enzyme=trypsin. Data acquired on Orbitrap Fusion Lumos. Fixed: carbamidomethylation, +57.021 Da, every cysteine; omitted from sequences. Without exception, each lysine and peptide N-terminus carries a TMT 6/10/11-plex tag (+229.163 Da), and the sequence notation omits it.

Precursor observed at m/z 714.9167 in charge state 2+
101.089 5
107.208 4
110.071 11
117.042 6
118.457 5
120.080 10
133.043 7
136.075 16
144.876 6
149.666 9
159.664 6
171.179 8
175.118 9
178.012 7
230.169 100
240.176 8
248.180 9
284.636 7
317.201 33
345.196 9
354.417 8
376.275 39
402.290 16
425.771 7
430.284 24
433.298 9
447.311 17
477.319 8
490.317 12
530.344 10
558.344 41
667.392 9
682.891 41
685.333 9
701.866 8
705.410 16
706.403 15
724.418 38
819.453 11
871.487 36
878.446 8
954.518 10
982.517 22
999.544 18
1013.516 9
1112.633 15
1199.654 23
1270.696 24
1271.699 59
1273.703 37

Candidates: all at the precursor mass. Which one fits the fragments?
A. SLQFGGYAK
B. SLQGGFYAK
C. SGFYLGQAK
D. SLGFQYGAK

A fits best. Ion types: b and y; matched: 13 for A, 10 for B, 5 for C and 8 for D.

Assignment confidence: 99%
Matched peaks: immonium F at 120.08 | immonium Y at 136.08 | intact tag at 230.17 | b1 at 317.20 | y1 at 376.28 | a2 at 402.29 | b2 at 430.28 | y2 at 447.31 | a3 at 530.34 | b3 at 558.34 | y4 at 667.39 | b4 at 705.41 | precursor-NH3²⁺ at 706.40 | y5 at 724.42 | b6 at 819.45 | y6 at 871.49 | a7 at 954.52 | b7 at 982.52 | y7 at 999.54 | y8 at 1112.63